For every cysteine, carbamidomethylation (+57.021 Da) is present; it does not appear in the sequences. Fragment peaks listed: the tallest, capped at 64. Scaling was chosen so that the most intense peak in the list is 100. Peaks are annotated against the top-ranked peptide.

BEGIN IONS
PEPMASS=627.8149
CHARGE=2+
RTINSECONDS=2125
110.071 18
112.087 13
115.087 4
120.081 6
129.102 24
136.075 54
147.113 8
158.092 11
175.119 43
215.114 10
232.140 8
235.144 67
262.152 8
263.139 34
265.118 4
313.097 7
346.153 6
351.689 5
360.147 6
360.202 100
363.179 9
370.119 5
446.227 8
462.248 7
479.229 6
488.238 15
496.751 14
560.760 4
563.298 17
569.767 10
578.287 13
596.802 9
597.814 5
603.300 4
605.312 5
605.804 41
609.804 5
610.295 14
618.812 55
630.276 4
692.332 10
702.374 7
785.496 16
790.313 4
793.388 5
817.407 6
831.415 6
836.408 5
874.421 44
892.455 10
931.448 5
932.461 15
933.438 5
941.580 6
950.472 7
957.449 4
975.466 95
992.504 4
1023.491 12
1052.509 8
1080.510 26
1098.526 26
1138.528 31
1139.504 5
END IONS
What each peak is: 112.087: imm. R-NH3, 136.075: imm. Y, 158.092: y1-NH3, 175.119: y1, 215.114: y2-NH3, 232.140: y2, 235.144: a2, 263.139: b2, 265.118: internal YT, 346.153: y3-NH3, 351.689: y6-NH3++, 360.202: y6++, 363.179: y3, 446.227: y8++, 462.248: y4, 488.238: y9-NH3++, 496.751: y9++, 563.298: y5, 569.767: y10-NH3++, 578.287: y10++, 618.812: precursor-H2O++, 692.332: b6, 702.374: y6-NH3, 793.388: b7, 817.407: y7-NH3, 874.421: y8-NH3, 892.455: b8, 975.466: y9-NH3, 992.504: y9, 1023.491: b9, 1080.510: b10, 1138.528: y10-NH3
Potential peptides:
1. VYTGDRTVMGR, probability 99%
Formula: C52H87N17O17S
Theoretical neutral mass: 1253.6187 Da
Intensity explained: 72%
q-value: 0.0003
Neutral mass: 1253.615 Da
Residues the ladder does not order: G4-D5

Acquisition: The study covers Homo sapiens and Mus musculus. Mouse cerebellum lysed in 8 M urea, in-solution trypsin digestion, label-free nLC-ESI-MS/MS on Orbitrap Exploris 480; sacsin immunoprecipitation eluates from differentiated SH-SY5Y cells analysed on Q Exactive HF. The sample: strain: C57BL/6; material: cerebellum; genotype: Sacs knockout; extract: whole tissue lysate (8 M urea); method: Orbitrap Exploris 480. Protease: trypsin. Fragment ions were generated by HCD.